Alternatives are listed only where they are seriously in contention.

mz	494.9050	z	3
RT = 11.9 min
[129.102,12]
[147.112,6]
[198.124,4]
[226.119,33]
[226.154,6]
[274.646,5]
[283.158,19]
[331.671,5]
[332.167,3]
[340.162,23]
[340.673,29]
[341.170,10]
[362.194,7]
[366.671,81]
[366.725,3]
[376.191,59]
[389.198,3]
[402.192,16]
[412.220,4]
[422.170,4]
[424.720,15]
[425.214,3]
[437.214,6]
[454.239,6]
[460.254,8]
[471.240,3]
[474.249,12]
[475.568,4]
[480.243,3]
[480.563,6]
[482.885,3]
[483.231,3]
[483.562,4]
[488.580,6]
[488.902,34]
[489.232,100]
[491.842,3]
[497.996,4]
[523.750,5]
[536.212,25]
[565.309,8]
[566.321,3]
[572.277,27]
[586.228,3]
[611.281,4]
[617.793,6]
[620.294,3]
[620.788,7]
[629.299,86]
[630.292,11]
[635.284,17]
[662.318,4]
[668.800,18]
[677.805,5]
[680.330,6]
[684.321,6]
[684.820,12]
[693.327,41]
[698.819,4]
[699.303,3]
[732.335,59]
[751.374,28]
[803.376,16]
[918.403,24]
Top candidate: PQNPKDAPVNC[Carbamidomethyl]DK - 99%
Mods: carbamidomethylation on C11
Intensity explained: 87%
Bonds covered: 11 of 12
Residues whose order the peaks leave open: C11-D12
Annotation:
[129.102,12] y1-H2O
[147.112,6] y1
[198.124,4] a2
[226.119,33] b2
[226.154,6] int. PK
[274.646,5] b5-NH3^2
[283.158,19] b5^2
[331.671,5] n/a
[332.167,3] n/a
[340.162,23] b3
[340.673,29] b6^2
[341.170,10] n/a
[362.194,7] n/a
[366.671,81] y6^2
[366.725,3] n/a
[376.191,59] b7^2
[389.198,3] n/a
[402.192,16] y7^2
[412.220,4] int. PKDA
[422.170,4] y3
[424.720,15] b8^2
[425.214,3] n/a
[437.214,6] b4
[454.239,6] n/a
[460.254,8] n/a
[471.240,3] n/a
[474.249,12] b9^2
[475.568,4] n/a
[480.243,3] n/a
[480.563,6] n/a
[482.885,3] n/a
[483.231,3] n/a
[483.562,4] n/a
[488.580,6] n/a
[488.902,34] p-H2O^3
[489.232,100] p-NH3^3
[491.842,3] n/a
[497.996,4] n/a
[523.750,5] y9^2
[536.212,25] y4
[565.309,8] b5
[566.321,3] n/a
[572.277,27] y10^2
[586.228,3] int. PVNC[Carbamidomethyl]D
[611.281,4] n/a
[617.793,6] n/a
[620.294,3] y11-H2O^2
[620.788,7] y11-NH3^2
[629.299,86] y11^2
[630.292,11] n/a
[635.284,17] y5
[662.318,4] n/a
[668.800,18] b12^2
[677.805,5] n/a
[680.330,6] b6
[684.321,6] y12-H2O^2
[684.820,12] y12-NH3^2
[693.327,41] y12^2
[698.819,4] n/a
[699.303,3] n/a
[732.335,59] y6
[751.374,28] b7
[803.376,16] y7
[918.403,24] y8

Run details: Frag. method: HCD. These are synthetic peptides, not a digest.